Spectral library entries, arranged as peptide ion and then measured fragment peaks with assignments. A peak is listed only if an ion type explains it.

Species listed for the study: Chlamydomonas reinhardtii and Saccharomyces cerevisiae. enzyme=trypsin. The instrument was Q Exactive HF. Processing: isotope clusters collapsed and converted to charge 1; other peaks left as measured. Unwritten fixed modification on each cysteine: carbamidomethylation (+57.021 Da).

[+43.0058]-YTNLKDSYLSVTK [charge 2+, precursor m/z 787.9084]
-----
129.102 / 999 <y1-H2O>,
130.086 / 234 <y1-NH3>,
136.076 / 989 <Y immonium>,
147.113 / 537 <y1>,
179.082 / 302 <a1>,
207.077 / 352 <b1>,
248.161 / 691 <y2>,
308.124 / 134 <b2>,
347.228 / 137 <y3>,
404.155 / 191 <b3-H2O>,
422.166 / 178 <b3>,
434.262 / 278 <y4>,
779.396 / 209 <precursor-NH3++>,
797.434 / 158 <y7>,
912.467 / 689 <y8>,
1040.566 / 785 <y9>,
1267.691 / 235 <y11>,
1368.736 / 356 <y12>
-----
P(correct): 0.90

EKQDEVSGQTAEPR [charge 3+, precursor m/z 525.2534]
-----
145.061 / 116 <SG internal>,
175.119 / 267 <y1>,
186.088 / 116 <GQ internal>,
240.134 / 169 <b2-H2O>,
244.095 / 51 <QD internal>,
255.145 / 124 <y2-NH3>,
258.147 / 72 <b2>,
272.172 / 999 <y2>,
373.137 / 71 <QDE internal>,
401.213 / 135 <y3>,
472.253 / 491 <y4>,
483.225 / 78 <b4-H2O>,
501.233 / 55 <b4>,
555.289 / 58 <y5-H2O>,
573.298 / 766 <y5>,
612.264 / 146 <b5-H2O>,
630.274 / 150 <b5>,
683.348 / 160 <y6-H2O>,
684.332 / 148 <y6-NH3>,
701.356 / 97 <y6>,
711.337 / 130 <b6-H2O>,
729.347 / 59 <b6>,
740.376 / 54 <y7-H2O>,
741.362 / 101 <y7-NH3>,
758.378 / 195 <y7>,
827.400 / 87 <y8-H2O>,
845.412 / 240 <y8>
-----
P(correct): 0.99